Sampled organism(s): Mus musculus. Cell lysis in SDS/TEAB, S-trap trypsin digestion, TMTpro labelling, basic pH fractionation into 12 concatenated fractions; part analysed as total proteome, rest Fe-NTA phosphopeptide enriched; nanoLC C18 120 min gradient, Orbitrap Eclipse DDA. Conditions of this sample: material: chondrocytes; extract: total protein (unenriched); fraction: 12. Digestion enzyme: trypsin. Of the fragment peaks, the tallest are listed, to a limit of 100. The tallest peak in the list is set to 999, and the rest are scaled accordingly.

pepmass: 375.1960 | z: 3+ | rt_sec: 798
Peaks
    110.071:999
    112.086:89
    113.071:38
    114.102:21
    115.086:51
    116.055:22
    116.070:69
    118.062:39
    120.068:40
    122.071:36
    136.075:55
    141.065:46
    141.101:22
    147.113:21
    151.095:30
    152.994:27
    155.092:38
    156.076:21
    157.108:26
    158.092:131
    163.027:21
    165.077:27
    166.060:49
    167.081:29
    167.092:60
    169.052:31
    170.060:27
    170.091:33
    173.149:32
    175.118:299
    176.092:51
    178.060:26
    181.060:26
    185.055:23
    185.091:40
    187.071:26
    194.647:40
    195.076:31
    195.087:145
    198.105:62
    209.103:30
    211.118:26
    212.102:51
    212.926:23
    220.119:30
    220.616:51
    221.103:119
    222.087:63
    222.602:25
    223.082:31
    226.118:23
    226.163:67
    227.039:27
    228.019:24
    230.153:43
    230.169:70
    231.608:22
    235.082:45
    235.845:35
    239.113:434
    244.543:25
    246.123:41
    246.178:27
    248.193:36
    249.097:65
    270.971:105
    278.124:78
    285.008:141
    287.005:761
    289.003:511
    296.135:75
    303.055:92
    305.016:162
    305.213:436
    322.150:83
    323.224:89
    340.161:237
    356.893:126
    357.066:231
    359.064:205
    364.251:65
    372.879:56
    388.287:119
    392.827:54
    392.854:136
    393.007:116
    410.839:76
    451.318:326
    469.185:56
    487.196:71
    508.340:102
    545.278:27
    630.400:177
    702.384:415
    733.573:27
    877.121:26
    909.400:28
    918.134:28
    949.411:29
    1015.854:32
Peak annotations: 451.318 is y1+, 226.163 is y1++, 508.340 is y2+, 239.113 is b2+, 340.161 is b3+, 487.196 is b4+, 221.103 is b2-H2O+, 322.150 is b3-H2O+, 469.185 is b4-H2O+, 211.118 is a2+, 110.071 is immonium H, 305.213 is intact tag
Top candidate: THTM[+15.9949]EGK[+304.2071], probability 0.98
PTMs: oxidation on M4 and a TMTpro tag on K7
Formula: C40[13C]7H79N11[15N]2O16S
Explained intensity: 31%
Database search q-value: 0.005
Order taken from the database: T1-H2